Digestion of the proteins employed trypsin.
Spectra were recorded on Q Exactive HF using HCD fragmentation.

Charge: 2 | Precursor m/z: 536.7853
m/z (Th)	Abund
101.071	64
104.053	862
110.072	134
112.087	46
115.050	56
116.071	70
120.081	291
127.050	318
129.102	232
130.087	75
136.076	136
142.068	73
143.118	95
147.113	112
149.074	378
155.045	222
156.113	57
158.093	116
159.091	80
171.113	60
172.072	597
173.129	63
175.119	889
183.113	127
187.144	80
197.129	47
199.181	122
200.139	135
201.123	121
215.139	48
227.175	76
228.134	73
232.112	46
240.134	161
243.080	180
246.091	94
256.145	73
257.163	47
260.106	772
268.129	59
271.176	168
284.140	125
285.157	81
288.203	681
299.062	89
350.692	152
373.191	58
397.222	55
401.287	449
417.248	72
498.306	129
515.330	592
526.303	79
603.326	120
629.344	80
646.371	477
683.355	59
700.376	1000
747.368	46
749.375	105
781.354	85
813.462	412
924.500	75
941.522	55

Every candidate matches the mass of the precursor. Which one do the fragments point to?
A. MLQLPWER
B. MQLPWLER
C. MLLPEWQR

Best fit: B
Per candidate, the matched b and y ions number 5 for A, 9 for B and 2 for C.

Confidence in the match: highly likely, 95%
Fragment ions: [(101.071, "imm(Q)"), (104.053, "imm(M)"), (112.087, "imm(R-NH3)"), (158.093, "y1-NH3"), (159.091, "imm(W)"), (175.119, "y1"), (232.112, "a2"), (243.080, "b2-NH3"), (260.106, "b2"), (350.692, "y5++"), (373.191, "b3"), (397.222, "LPW internal"), (417.248, "y3"), (603.326, "y4"), (683.355, "y5-NH3"), (700.376, "y5"), (813.462, "y6"), (924.500, "y7-NH3"), (941.522, "y7")]